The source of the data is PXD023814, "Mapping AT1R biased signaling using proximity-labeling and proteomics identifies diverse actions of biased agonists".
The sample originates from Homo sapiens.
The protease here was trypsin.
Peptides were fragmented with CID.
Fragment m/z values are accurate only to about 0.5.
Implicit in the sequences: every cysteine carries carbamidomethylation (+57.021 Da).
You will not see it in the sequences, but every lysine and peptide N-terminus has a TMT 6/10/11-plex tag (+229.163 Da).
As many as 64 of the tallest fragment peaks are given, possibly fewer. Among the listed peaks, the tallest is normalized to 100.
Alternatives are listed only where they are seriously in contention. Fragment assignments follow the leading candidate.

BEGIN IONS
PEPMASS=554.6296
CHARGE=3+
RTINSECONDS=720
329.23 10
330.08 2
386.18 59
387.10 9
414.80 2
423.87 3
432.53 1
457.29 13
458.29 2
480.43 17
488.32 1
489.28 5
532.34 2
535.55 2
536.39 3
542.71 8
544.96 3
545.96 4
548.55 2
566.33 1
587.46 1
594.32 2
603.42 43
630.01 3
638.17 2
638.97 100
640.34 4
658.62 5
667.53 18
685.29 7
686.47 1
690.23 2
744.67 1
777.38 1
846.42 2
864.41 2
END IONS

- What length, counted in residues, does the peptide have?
  The peptide is 15 residues long.

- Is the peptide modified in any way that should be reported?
  No, none to report.

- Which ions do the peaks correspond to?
  329.23 = y(3) +PGR, 386.18 = y(4) +G, 457.29 = y(5) +A, 685.29 = y(7) +EV, 532.34 = b(3) +SSQ, 690.23 = b(5) +SA, 489.28 = b(8)++ +SSL, 603.42 = b(10)++ +EV, 638.97 = b(11)++ +A, 667.53 = b(12)++ +G, 423.87 = b(7)-H2O++, 480.43 = b(8)-H2O++, 544.96 = b(9)-H2O++, 387.10 = y(4) 13C, 458.29 = y(5) 13C, 686.47 = y(7) 13C

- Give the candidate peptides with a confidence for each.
  - SSQSASSLEVAGPGR - 99%

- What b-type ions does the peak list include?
  b3, b5, b8, b10, b11 and b12.

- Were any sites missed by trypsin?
  There are none.

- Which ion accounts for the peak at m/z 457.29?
  The ion at m/z 457.29 is y(5), corresponding to the last 5 residues (AGPGR), charge 1+.

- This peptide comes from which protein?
  Breast cancer anti-estrogen resistance protein 1 (BCAR1, P56945), residues 437 to 451.